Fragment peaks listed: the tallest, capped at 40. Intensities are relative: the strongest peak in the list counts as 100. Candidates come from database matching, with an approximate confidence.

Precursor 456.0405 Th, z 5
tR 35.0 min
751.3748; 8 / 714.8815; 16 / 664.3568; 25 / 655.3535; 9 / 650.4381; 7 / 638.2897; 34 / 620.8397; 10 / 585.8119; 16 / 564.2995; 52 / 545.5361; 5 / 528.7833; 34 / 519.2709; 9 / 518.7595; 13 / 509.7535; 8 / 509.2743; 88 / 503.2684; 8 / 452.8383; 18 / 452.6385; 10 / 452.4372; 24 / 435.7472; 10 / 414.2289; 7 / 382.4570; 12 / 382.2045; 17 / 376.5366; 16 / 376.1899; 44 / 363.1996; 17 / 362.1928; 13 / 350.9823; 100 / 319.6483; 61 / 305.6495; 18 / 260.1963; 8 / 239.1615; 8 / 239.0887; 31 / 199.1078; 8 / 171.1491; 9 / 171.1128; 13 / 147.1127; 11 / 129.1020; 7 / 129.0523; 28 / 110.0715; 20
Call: PSQTSHLPTSLAADRTLHSTR [very strong, 99%]
Modified residues: none
Molecular formula: C95H158N32O33
Precursor error: -0.3 ppm
Explained intensity: 64%
Backbone bonds with an ion: 10 of 20
Species: Homo sapiens
Measured neutral mass: 2275.166 Da
Ion assignments: Imm-H (110.0715), internal-PT-28 (171.1128), internal-PT (199.1078), b6^2 (319.6483), y3 (363.1996), b7^2 (376.1899), y10^3 (376.5366), y11^3 (414.2289), y7^2 (435.7472), precursor-18^5 (452.4372), precursor-17^5 (452.6385), precursor-17^5 isotope (452.8383), y14^3 (509.2743), b10-18^2 (509.7535), b10^2 (518.7595), y9^2 (528.7833), y10^2 (564.2995), y11^2 (620.8397), b6 (638.2897), y18^3 (655.3535), y12^2 (664.3568), y13^2 (714.8815), b7 (751.3748)

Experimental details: Source species: Homo sapiens. enzyme=trypsin. Tandem mass spectra were obtained by HCD.